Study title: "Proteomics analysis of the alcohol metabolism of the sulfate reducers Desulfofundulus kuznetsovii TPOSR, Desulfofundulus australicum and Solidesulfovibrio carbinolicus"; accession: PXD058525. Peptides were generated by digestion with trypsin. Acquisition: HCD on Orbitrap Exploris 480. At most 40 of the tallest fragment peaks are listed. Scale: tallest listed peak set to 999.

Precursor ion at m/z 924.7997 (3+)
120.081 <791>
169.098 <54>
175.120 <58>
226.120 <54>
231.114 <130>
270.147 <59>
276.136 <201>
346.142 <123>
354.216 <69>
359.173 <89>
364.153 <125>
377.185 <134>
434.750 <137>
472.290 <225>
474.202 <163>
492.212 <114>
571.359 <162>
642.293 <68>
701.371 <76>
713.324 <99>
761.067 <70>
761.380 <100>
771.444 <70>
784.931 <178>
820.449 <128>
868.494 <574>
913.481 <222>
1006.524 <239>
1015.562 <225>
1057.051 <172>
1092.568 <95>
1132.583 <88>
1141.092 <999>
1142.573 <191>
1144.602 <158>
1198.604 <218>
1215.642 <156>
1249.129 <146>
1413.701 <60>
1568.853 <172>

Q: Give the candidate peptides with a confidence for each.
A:
1. GAFTDPATWGEAPQKAEFPAEVPSIR	very strong

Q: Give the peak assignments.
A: y1 175.120, y4 472.290, y5 571.359, y7 771.444, y8 868.494, y8²⁺ 434.750, y9 1015.562, y10 1144.602, y11 1215.642, y14 1568.853, y14²⁺ 784.931, y15²⁺ 820.449, y17²⁺ 913.481, y18²⁺ 1006.524, y19²⁺ 1057.051, y20²⁺ 1092.568, y21²⁺ 1141.092, y22²⁺ 1198.604, y23²⁺ 1249.129, b3 276.136, b4 377.185, b5 492.212, y21-NH3²⁺ 1132.583, b4-H2O 359.173, b5-H2O 474.202, b7-H2O 642.293, PA internal 169.098, PQ internal 226.120, PAT internal 270.147, FTD-H2O internal 346.142, PQK internal 354.216, FTD internal 364.153, PQKAEF internal 701.371, immonium F 120.081

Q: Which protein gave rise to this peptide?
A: Aconitate hydratase A (C3Y92_03145, A0A4P6HY93, Solidesulfovibrio carbinolicus), residues 407 to 432.

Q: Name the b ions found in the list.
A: b3, b4 and b5.

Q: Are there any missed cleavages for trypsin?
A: Yes: after K15 (1 in all).